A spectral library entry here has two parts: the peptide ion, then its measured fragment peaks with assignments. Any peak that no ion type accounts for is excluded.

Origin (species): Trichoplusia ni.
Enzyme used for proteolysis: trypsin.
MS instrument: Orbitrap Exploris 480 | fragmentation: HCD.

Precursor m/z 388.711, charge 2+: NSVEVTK
129.102 354 y1-H2O+
130.086 299 y1-NH3+
147.113 485 y1+
159.113 303 SV-CO internal
174.087 453 a2+
187.107 166 SV internal
201.123 249 VT internal
202.082 235 b2+
229.119 338 VE internal
230.149 157 y2-H2O+
248.161 828 y2+
316.150 161 SVE internal
347.230 370 y3+
458.261 489 y4-H2O+
476.271 999 y4+
575.340 361 y5+
644.368 174 y6-H2O+
662.373 355 y6+
P(correct): 99%

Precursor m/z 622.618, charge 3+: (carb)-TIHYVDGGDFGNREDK
120.081 999 immonium F
129.102 390 y1-H2O+
130.086 325 y1-NH3+
136.076 313 immonium Y
145.061 163 b1+
147.113 333 y1+
235.144 404 YV-CO internal
240.134 132 b2-H2O+
251.151 69 IH internal
262.139 241 y2+
263.139 67 YV internal
273.135 265 HY-CO internal
301.129 409 HY internal
345.103 94 DGGD internal
359.678 95 y6++
367.209 131 a3+
395.203 535 b3+
433.211 770 y7++
490.728 88 y8++
515.223 93 HYVD internal
519.236 84 y9++
536.906 639 y14+++
547.746 336 y10++
558.267 274 b4+
574.601 89 y15+++
605.259 298 y11++
654.794 383 y12++
657.339 149 b5+
661.329 118 y5+
700.337 91 y6-H2O+
718.349 634 y6+
736.327 676 y13++
772.365 138 b6+
804.853 324 y14++
848.398 80 y7-NH3+
865.416 393 y7+
886.405 74 b8+
980.445 84 y8+
1001.431 264 b9+
1037.461 76 y9+
1094.491 257 y10+
1209.512 402 y11+
1308.592 201 y12+
1471.649 114 y13+
P(correct): 90%

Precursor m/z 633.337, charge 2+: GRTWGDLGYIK
129.102 406 y1-H2O+
130.086 483 y1-NH3+
136.076 817 immonium Y
147.113 691 y1+
197.103 82 b2-NH3+
214.130 34 b2+
242.186 45 y2-H2O+
260.196 307 y2+
334.177 58 LGY internal
413.201 33 b8-H2O++
422.210 80 b8++
480.281 46 y4+
593.365 208 y5+
624.329 63 precursor-H2O++
673.306 617 b6+
765.413 54 y7+
786.387 77 b7+
815.410 54 a8+
843.410 826 b8+
951.488 46 y8+
978.479 567 a9+
1006.474 999 b9+
1052.540 60 y9+
1091.563 437 a10+
1119.558 195 b10+
P(correct): 99%

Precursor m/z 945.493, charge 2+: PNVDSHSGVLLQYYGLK
129.102 252 y1-H2O+
130.086 134 y1-NH3+
136.076 331 immonium Y
147.113 391 y1+
184.108 117 a2+
212.103 999 b2+
214.118 82 NV internal
225.098 111 SH internal
242.150 72 LQ internal
260.197 176 y2+
311.171 259 b3+
317.218 644 y3+
384.155 152 YYG internal
426.198 434 b4+
480.281 655 y4+
503.750 176 b10++
513.230 149 b5+
560.293 70 b11++
560.794 88 b11++ M+1
622.294 263 a6+
624.323 420 b12++
632.280 169 b6-H2O+
643.345 516 y5+
650.288 341 b6+
689.377 84 y12++
689.880 110 y12++ M+1
705.854 106 b13++
719.306 98 b7-H2O+
737.322 252 b7+
754.379 109 y6-NH3+
771.404 321 y6+
790.413 103 y14++
794.343 151 b8+
839.946 105 y15++
840.443 154 y15++ M+1
865.414 118 a9+
875.396 74 b9-H2O+
884.489 333 y7+
893.411 420 b9+
896.965 165 y16++
897.468 221 y16++ M+1
936.485 233 precursor-H2O++
936.985 419 precursor-NH3++
997.572 327 y8+
1006.496 362 b10+
1101.564 77 b11-H2O+
1119.579 368 b11+
1153.660 471 y10+
1240.694 694 y11+
1247.638 323 b12+
1377.753 315 y12+
1410.704 186 b13+
1464.781 298 y13+
1573.763 91 b14+
1579.812 208 y14+
1580.812 259 y14+ M+1
1630.776 73 b15+
1631.786 83 b15+ M+1
P(correct): 99%